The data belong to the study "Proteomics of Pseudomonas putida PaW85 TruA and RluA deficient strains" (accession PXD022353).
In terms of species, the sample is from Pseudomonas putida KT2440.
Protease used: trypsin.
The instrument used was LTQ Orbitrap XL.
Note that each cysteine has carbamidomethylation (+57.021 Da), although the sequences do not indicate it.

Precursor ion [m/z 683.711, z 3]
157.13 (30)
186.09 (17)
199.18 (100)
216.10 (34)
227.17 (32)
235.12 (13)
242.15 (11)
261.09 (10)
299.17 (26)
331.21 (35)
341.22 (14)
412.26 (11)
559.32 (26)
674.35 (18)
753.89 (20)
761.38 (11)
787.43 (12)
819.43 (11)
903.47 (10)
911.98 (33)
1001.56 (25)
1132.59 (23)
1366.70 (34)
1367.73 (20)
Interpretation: LLNALGTPHMTLLDLDVGR
Certainty: very high, 99%
Matched intensity: 82%; Backbone bonds with an ion: 10 of 18; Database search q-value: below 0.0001; Taxon: Pseudomonas putida; Measured neutral mass: 2048.111 Da; Residues whose order the peaks leave open: L5-T7, P8-H9, T11-L12, L15-D16, V17-R19
Fragment assignments:
186.09 int NA
199.18 a2
227.17 b2
235.12 int PH
242.15 int ALG
299.17 int LNA
331.21 y3
341.22 b3
412.26 b4
559.32 y5
674.35 y6
753.89 y14-18^2+
787.43 y7
819.43 y15^2+
903.47 y17-17^2+
911.98 y17^2+
1001.56 y9
1132.59 y10
1366.70 y12